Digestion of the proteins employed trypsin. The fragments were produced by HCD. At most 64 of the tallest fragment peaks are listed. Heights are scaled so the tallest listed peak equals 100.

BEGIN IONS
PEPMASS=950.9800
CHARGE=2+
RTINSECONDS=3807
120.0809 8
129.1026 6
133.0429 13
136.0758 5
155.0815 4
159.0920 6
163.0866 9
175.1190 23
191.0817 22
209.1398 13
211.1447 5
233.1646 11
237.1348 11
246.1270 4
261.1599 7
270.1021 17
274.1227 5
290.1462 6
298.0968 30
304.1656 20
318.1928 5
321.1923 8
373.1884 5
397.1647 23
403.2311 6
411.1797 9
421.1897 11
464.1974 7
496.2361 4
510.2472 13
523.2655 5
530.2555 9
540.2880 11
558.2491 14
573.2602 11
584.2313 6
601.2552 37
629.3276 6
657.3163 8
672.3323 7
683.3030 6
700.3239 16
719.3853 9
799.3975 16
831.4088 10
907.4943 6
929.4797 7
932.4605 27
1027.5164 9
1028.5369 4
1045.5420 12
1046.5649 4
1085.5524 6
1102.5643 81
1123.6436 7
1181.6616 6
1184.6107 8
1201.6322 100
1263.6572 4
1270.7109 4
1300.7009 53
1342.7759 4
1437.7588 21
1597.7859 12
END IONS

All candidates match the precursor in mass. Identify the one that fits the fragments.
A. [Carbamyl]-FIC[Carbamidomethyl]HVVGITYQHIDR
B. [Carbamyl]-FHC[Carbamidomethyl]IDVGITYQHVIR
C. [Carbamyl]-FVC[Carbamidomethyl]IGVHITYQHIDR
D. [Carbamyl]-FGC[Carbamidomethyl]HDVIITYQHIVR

Answer: A, [Carbamyl]-FIC[Carbamidomethyl]HVVGITYQHIDR. Matched b and y fragment ions: 19 for A, 4 for B, 9 for C and 2 for D.

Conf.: 99%
Ion assignments: imm F (120.08), imm C(cam) (133.04), imm Y (136.08), a1 (163.09), y1 (175.12), b1 (191.08), int(HV-CO) (209.14), int(HV) (237.13), int(IC[Carbamidomethyl]-CO) (246.13), int(C[Carbamidomethyl]H-CO) (270.10), int(IC[Carbamidomethyl]) (274.12), y2 (290.15), int(C[Carbamidomethyl]H) (298.10), b2 (304.17), int(C[Carbamidomethyl]HV) (397.16), y3 (403.23), int(IC[Carbamidomethyl]H) (411.18), b3 (464.20), int(C[Carbamidomethyl]HVV) (496.24), int(IC[Carbamidomethyl]HV) (510.25), y4 (540.29), a4 (573.26), b4 (601.26), b11-H2O^2 (672.33), b5 (700.32), y12^2 (719.39), b6 (799.40), y6 (831.41), y7 (932.46), y8 (1045.54), y9 (1102.56), y10-NH3 (1184.61), y10 (1201.63), y11 (1300.70), y12 (1437.76), y13 (1597.79)